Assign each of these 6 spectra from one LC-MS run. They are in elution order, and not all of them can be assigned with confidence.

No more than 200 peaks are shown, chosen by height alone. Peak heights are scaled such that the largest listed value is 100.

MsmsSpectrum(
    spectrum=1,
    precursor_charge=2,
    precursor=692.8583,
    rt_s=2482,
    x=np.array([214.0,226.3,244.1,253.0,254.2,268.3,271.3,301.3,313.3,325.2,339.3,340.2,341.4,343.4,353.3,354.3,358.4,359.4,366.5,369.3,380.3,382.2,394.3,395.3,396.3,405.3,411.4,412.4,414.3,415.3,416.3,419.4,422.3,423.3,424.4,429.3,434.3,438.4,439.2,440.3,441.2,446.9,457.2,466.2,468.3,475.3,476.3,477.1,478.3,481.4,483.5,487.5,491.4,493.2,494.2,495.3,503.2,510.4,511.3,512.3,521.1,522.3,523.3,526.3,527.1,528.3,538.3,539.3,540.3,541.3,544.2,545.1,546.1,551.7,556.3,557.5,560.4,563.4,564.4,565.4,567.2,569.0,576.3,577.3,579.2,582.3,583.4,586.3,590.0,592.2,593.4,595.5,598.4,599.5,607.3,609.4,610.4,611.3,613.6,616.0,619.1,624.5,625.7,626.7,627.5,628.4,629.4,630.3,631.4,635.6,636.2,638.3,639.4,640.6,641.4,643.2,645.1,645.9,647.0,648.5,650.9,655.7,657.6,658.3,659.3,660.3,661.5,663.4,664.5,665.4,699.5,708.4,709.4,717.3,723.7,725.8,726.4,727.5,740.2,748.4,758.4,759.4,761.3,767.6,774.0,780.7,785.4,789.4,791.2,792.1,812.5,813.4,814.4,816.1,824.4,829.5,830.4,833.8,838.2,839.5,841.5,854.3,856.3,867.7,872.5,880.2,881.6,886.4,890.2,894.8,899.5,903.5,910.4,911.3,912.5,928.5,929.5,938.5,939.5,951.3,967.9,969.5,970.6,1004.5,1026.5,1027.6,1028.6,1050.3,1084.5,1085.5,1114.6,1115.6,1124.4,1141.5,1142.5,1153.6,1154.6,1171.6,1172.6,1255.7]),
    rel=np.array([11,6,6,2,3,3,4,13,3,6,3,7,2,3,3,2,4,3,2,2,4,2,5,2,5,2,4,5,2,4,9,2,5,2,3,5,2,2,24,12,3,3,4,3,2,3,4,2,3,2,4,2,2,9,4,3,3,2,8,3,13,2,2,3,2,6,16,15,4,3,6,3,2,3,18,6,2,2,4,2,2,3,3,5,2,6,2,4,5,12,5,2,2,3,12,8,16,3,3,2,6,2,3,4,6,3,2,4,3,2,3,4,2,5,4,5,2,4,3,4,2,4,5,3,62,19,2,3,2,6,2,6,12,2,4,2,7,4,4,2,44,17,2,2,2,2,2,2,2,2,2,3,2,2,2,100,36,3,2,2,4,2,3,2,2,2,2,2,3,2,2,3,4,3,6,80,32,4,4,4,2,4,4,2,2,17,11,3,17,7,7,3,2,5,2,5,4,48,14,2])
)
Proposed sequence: NVGSVVAVDQD(+57.02)PK, leaning, 70%
Neutral mass: 1383.702 Da
Fragment assignments: 214.0: b(2), 244.1: y(2), 340.2: b(4)-H2O, 416.3: y(3), 429.3: a(5), 439.2: b(5)-H2O, 457.2: b(5), 526.3: y(4)-H2O, 538.3: b(6)-H2O, 544.2: y(4), 556.3: b(6), 609.4: b(7)-H2O, 610.4: b(7)-NH3, 611.3: b(7)-NH3 13C, 659.3: y(5), 660.3: y(5) 13C, 709.4: b(8)-NH3, 726.4: b(8), 758.4: y(6), 759.4: y(6) 13C, 829.5: y(7), 830.4: y(7) 13C, 841.5: b(9), 928.5: y(8), 929.5: y(8) 13C, 969.5: b(10), 1027.6: y(9), 1028.6: y(9) 13C, 1114.6: y(10), 1115.6: y(10) 13C, 1141.5: b(11), 1142.5: b(11) 13C, 1153.6: y(11)-H2O, 1171.6: y(11), 1172.6: y(11) 13C

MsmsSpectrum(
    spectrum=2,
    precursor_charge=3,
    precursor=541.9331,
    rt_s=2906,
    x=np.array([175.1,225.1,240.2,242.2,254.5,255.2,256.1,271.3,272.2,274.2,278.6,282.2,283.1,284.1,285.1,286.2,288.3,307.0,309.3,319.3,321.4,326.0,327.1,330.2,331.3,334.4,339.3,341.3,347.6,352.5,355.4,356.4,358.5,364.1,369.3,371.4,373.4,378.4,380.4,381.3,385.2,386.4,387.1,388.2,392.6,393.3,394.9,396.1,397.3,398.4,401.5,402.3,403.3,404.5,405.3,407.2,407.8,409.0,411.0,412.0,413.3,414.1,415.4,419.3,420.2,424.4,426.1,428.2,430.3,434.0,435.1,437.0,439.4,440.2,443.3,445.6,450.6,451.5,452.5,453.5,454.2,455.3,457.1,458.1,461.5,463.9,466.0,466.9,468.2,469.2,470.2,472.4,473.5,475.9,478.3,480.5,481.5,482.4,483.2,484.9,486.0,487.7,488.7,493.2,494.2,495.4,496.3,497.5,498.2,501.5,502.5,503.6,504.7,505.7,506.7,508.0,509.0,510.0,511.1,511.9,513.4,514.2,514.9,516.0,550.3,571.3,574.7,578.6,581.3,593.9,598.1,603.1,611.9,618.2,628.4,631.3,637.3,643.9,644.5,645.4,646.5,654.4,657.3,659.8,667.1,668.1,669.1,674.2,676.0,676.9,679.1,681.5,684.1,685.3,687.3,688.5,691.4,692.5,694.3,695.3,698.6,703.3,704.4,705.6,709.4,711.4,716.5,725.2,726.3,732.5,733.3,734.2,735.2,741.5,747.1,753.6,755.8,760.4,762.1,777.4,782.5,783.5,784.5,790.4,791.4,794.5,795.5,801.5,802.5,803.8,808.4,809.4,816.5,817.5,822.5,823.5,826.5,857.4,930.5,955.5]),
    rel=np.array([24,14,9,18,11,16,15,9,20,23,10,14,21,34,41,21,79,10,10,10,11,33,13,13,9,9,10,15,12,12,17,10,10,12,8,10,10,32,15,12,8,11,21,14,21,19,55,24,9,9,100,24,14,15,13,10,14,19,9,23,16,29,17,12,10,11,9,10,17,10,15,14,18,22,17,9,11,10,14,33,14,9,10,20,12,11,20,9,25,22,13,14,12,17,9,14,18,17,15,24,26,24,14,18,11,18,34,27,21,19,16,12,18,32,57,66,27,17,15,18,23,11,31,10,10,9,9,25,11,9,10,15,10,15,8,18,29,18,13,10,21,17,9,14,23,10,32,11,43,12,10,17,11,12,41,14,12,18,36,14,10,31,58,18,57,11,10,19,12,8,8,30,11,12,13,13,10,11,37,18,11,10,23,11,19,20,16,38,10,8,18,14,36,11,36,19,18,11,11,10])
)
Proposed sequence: TD(+57.02)KPFGINGSM(+15.99)DLR, tentative, 50%; else (+57.02)-TDKPFGINGSM(+15.99)DLR, doubtful, 20%
Too few site-determining ions to place the modification firmly.
Neutral mass: 1622.777 Da
Fragment assignments, taking the likeliest candidate: 175.1: y(1), 274.2: b(2), 288.3: y(2), 550.3: y(4), 637.3: y(5), 646.5: b(5), 669.1: b(12)²⁺, 676.0: y(12)²⁺, 694.3: y(6), 695.3: y(6) 13C, 703.3: b(6), 762.1: y(13)²⁺, 808.4: y(7), 816.5: b(7), 817.5: b(7) 13C, 930.5: b(8)

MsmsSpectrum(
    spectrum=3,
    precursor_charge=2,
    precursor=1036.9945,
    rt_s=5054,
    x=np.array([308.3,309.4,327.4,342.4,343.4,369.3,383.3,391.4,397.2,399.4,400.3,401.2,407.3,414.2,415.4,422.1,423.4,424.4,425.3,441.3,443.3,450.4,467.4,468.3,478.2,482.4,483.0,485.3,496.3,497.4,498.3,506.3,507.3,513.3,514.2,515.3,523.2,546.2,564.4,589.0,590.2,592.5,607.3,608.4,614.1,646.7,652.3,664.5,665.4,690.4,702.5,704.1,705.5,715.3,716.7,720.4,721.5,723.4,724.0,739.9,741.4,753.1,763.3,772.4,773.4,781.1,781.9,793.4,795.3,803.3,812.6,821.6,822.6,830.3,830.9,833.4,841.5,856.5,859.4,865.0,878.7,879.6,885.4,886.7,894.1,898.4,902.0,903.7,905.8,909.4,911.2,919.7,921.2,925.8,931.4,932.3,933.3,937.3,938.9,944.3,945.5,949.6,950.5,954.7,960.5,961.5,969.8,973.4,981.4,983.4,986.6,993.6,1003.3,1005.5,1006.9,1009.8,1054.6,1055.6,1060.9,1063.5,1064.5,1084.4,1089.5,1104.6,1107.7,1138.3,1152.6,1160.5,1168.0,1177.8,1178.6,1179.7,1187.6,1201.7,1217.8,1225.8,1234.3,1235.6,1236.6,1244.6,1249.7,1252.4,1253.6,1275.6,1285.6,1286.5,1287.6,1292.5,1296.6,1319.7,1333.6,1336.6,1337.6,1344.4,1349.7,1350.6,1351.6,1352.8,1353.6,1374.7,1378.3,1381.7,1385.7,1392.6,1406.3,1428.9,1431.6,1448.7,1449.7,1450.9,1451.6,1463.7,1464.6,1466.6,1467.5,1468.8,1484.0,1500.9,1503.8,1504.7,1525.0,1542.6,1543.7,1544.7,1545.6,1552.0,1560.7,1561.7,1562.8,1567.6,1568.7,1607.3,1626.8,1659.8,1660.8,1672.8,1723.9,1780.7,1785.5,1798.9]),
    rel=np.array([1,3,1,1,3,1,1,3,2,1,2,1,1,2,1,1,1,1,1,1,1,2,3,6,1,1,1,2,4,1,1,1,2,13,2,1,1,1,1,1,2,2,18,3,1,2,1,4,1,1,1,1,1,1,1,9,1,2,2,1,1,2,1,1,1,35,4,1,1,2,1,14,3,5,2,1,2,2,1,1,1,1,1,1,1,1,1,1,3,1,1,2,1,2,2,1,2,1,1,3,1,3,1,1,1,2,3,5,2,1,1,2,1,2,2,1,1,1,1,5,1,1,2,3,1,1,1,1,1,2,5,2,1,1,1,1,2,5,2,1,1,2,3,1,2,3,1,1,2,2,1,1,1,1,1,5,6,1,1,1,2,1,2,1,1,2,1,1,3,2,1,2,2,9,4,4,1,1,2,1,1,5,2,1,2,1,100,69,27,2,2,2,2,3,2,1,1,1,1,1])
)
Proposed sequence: ADLNVPLD(+57.02)DNQTITDDTR, leaning, 65%; else ADLNVPLDD(+57.02)NQTITDDTR, doubtful, 10%
Too few site-determining ions to place the modification firmly.
Neutral mass: 2071.974 Da
Fragment assignments, taking the likeliest candidate: 485.3: a(5), 496.3: b(5)-NH3, 497.4: b(5)-NH3 13C, 513.3: b(5), 514.2: b(5) 13C, 592.5: b(6)-H2O, 607.3: y(5), 608.4: y(5) 13C, 720.4: y(6), 721.5: y(6) 13C, 781.1: y(13)²⁺, 821.6: y(14)-H2O²⁺ or y(7), 931.4: y(8)-H2O, 932.3: y(8)-H2O 13C, 1063.5: y(9), 1064.5: y(9) 13C, 1178.6: y(10), 1179.7: y(10) 13C, 1235.6: b(11)-NH3, 1236.6: b(11)-NH3 13C, 1252.4: b(11), 1350.6: y(11), 1449.7: b(13)-NH3, 1466.6: b(13), 1467.5: b(13) 13C, 1560.7: y(13), 1561.7: y(13) 13C, 1659.8: y(14), 1660.8: y(14) 13C

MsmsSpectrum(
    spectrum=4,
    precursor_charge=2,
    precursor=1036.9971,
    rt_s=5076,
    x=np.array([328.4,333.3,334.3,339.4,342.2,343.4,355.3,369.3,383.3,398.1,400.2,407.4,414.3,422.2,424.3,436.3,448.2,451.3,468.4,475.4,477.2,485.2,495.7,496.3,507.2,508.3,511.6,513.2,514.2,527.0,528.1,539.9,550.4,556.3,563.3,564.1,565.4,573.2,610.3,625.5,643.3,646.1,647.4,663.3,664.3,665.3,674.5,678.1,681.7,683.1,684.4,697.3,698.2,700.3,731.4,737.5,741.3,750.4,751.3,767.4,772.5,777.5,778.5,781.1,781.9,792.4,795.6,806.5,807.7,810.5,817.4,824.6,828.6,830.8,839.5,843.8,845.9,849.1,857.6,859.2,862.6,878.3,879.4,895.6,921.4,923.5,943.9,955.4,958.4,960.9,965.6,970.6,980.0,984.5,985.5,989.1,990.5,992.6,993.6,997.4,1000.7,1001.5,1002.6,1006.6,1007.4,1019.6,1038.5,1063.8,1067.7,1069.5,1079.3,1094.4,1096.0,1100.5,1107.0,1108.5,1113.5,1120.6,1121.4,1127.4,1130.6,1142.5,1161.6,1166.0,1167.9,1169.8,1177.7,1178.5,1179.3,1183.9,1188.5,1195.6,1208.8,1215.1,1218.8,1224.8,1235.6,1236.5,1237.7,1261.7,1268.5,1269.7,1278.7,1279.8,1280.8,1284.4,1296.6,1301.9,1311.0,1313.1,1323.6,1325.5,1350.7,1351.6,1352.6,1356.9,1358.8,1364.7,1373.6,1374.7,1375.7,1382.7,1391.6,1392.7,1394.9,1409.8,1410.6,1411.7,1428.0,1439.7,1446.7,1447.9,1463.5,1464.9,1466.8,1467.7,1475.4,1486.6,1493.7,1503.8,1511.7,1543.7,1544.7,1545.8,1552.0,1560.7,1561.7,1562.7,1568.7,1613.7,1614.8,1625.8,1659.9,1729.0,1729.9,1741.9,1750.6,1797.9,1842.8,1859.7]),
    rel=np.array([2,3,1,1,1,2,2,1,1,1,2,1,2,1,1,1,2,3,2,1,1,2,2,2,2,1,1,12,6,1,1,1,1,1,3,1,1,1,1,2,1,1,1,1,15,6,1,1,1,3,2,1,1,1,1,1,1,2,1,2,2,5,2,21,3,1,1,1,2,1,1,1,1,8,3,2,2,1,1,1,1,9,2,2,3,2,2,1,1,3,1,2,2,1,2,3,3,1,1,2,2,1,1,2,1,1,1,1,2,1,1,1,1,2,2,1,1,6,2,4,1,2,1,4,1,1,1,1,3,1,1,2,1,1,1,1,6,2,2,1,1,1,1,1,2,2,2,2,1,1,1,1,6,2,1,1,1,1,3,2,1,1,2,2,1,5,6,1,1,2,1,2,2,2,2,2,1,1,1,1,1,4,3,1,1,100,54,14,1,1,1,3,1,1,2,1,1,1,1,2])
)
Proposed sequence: ADLNVPLDDNQTITDD(+57.02)TR, tentative, 60%
Neutral mass: 2071.980 Da
Fragment assignments: 414.3: b(4), 496.3: b(5)-NH3, 513.2: b(5), 563.3: y(4), 564.1: y(4) 13C, 664.3: y(5), 665.3: y(5) 13C, 777.5: y(6), 778.5: y(6) 13C, 781.1: y(13)²⁺, 830.8: y(14)²⁺, 878.3: y(7), 879.4: y(7) 13C, 1006.6: y(8), 1007.4: y(8) 13C, 1120.6: y(9), 1121.4: y(9) 13C, 1195.6: b(11), 1235.6: y(10), 1236.5: y(10) 13C, 1350.7: y(11), 1351.6: y(11) 13C, 1409.8: b(13), 1543.7: y(13)-NH3, 1544.7: y(13)-NH3 13C, 1560.7: y(13), 1561.7: y(13) 13C, 1625.8: b(15)

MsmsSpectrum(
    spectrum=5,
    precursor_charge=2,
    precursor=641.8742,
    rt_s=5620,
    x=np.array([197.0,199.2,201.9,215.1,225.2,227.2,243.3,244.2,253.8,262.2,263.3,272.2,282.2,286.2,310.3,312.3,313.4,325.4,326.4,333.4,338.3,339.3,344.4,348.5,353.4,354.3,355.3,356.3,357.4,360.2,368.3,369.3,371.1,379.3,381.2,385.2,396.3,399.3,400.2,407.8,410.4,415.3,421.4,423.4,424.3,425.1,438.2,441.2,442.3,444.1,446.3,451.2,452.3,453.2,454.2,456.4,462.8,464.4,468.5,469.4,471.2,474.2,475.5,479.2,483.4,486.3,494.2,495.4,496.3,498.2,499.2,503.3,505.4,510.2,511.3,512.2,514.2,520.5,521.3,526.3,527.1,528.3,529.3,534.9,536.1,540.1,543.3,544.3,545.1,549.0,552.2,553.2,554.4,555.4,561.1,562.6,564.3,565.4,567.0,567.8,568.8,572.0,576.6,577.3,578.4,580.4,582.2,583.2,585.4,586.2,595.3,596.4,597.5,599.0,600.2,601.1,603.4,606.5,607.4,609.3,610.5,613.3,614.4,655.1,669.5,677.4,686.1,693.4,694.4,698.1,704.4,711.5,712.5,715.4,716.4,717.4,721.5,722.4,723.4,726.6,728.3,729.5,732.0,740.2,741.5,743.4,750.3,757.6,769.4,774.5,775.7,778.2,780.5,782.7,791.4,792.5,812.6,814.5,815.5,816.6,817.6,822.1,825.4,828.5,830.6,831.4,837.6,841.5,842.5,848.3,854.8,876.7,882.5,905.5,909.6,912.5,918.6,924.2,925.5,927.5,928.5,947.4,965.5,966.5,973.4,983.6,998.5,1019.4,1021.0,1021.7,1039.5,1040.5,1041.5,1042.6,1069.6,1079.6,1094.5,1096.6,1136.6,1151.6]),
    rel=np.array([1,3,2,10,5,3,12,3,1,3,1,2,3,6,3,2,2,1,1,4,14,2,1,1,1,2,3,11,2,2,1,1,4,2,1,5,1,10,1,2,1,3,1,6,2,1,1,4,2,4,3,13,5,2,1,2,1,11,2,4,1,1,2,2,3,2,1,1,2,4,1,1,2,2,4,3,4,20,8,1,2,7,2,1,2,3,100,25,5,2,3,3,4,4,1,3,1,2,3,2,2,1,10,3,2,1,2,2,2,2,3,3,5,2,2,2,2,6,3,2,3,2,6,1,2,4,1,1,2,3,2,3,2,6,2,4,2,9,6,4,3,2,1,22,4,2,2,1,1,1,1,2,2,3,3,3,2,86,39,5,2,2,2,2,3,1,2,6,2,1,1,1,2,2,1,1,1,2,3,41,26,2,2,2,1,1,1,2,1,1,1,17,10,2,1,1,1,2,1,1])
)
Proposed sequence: EIIID(+57.02)VPLASR, leaning, 70%
Neutral mass: 1281.734 Da
Fragment assignments: 215.1: a(2), 225.2: b(2)-H2O, 243.3: b(2), 262.2: y(2), 338.3: b(3)-H2O, 356.3: b(3), 357.4: b(3) 13C, 441.2: a(4), 446.3: y(4), 451.2: b(4)-H2O, 452.3: b(4)-H2O 13C, 464.4: y(8)²⁺, 469.4: b(4), 543.3: y(5), 544.3: y(5) 13C, 722.4: b(6)-H2O, 723.4: b(6)-H2O 13C, 740.2: b(6), 814.5: y(7), 815.5: y(7) 13C, 837.6: b(7), 927.5: y(8), 928.5: y(8) 13C, 1040.5: y(9), 1041.5: y(9) 13C

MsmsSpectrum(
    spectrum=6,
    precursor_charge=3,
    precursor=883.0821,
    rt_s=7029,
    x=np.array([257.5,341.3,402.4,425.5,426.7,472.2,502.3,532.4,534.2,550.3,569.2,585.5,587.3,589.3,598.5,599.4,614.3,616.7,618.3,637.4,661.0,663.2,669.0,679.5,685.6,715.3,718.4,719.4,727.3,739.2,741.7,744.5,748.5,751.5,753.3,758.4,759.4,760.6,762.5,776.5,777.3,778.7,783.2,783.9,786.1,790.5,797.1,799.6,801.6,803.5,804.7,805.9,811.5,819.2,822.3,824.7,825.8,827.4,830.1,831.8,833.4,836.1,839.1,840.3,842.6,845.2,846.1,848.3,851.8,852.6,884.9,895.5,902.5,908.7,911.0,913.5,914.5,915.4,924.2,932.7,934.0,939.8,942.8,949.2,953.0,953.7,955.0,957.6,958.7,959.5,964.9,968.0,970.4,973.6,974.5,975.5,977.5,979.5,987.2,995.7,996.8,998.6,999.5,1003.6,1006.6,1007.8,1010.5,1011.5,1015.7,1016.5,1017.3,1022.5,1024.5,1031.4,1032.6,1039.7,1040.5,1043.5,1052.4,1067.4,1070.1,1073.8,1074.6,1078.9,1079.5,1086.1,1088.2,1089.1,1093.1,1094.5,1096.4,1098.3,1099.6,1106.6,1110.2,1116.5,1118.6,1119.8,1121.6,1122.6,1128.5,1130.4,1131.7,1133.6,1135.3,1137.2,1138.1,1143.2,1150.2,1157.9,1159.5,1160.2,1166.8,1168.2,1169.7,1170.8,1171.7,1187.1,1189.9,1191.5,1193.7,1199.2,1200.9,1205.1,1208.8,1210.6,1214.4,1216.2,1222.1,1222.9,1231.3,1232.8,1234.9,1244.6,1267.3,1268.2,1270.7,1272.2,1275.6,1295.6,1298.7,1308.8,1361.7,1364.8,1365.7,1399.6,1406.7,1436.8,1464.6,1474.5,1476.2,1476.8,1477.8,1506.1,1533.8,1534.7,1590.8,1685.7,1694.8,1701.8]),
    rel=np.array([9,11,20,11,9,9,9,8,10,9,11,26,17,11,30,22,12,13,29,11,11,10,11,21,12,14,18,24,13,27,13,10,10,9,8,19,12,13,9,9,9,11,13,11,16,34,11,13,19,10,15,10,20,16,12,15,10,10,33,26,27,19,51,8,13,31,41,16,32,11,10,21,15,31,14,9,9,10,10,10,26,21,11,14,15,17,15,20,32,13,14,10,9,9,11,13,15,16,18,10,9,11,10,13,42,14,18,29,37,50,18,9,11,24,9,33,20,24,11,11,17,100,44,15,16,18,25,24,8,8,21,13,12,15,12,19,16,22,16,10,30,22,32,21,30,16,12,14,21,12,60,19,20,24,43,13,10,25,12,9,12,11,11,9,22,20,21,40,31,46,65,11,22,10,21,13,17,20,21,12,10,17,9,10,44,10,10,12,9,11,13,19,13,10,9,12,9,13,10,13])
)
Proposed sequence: SEIPEYLNGEVAGDYGYD(+57.02)PFGLGK, doubtful, 35%
Neutral mass: 2646.224 Da
Fragment assignments: 618.3: y(6), 719.4: b(6), 758.4: y(14)²⁺, 790.5: y(7), 839.1: b(16)-H2O²⁺, 851.8: y(16)²⁺, 908.7: y(17)²⁺, 1003.6: b(9), 1006.6: b(18)-H2O²⁺, 1010.5: y(9), 1015.7: b(18)²⁺, 1159.5: y(21)²⁺, 1216.2: y(22)²⁺, 1222.9: b(22)²⁺, 1694.8: b(16), 1701.8: y(16)

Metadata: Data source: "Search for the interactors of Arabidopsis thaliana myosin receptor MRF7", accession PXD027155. Sample species: Arabidopsis thaliana. Proteolytic enzyme: trypsin. Precursors were fragmented using CID; instrument: LTQ Orbitrap Velos. The fragment scans are low resolution (about ±0.5 m/z).